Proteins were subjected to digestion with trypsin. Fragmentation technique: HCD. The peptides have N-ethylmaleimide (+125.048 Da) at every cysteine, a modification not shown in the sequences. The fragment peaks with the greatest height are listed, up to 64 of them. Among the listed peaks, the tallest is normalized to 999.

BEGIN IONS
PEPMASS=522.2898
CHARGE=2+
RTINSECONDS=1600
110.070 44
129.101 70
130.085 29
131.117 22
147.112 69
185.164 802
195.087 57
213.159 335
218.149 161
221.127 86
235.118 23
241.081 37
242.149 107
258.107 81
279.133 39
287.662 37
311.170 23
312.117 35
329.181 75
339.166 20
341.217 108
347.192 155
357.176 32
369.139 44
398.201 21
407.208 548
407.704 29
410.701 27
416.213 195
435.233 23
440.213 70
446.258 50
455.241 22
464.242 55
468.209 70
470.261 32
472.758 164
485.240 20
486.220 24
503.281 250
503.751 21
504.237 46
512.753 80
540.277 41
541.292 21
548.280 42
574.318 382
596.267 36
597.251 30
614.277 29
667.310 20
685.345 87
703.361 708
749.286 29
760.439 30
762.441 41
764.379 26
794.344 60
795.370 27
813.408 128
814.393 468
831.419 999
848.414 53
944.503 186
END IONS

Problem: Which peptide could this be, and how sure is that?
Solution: VLQEAGVEAK
Estimated probability: 99%
Alternative assignments: nothing close

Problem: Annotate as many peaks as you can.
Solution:
129.10	y1-H2O
130.09	y1-NH3
147.11	y1
185.16	a2
213.16	b2
218.15	y2
242.15	internal LQ
258.11	internal QE
287.66	y6²⁺
329.18	y3-H2O
341.22	b3
347.19	y3
357.18	internal EAGV
407.21	y8-H2O²⁺
407.70	y8-NH3²⁺
416.21	y8²⁺
446.26	y4
464.24	y9-NH3²⁺
470.26	b4
472.76	y9²⁺
503.28	y5
541.29	b5
574.32	y6
685.35	y7-H2O
703.36	y7
813.41	y8-H2O
814.39	y8-NH3
831.42	y8
944.50	y9

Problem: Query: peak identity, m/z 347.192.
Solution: It is y3 at m/z 347.192: the last 3 residues (EAK), charge 1+.

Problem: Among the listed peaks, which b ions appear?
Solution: b2, b3, b4 and b5.

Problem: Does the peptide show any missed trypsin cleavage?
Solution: Missed cleavages: none.

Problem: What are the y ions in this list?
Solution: y1, y2, y3, y4, y5, y6, y7, y8 and y9.